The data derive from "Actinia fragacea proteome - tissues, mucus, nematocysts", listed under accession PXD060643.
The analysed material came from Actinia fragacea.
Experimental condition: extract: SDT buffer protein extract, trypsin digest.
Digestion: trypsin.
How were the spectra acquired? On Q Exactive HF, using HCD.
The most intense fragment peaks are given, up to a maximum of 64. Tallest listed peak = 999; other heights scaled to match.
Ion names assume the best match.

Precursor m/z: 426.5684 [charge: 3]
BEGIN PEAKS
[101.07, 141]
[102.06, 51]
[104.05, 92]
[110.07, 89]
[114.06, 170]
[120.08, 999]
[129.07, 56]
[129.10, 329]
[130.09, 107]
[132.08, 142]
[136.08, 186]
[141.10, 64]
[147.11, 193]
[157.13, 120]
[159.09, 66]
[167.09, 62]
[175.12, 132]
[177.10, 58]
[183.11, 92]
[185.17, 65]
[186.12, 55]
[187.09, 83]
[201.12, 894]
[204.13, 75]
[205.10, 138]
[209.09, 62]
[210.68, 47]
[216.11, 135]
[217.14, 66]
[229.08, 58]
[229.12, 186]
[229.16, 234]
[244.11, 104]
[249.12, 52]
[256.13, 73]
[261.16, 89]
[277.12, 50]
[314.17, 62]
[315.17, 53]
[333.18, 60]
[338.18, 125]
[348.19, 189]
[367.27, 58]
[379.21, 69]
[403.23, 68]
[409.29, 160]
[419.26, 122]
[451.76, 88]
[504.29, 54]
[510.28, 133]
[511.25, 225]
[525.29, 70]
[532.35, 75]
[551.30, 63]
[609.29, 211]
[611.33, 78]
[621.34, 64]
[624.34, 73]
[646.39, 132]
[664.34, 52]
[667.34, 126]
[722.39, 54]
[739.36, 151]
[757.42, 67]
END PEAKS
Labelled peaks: 147.11 (y(1)) | 419.26 (y(3)) | 532.35 (y(4)) | 646.39 (y(5)) | 451.76 (y(8)^2+) | 525.29 (y(9)^2+) | 229.12 (b(2)) | 129.10 (y(1)-H2O) | 130.09 (y(1)-NH3) | 757.42 (y(6)-NH3) | 379.21 (y(6)-NH3^2+) | 201.12 (a(2)) | 348.19 (a(3)) | 315.17 (internal NLS) | 101.07 (imm. Q) | 120.08 (imm. F)
Leading candidate: DLFGAQNLSK[Carbamidomethyl]K
Confidence: medium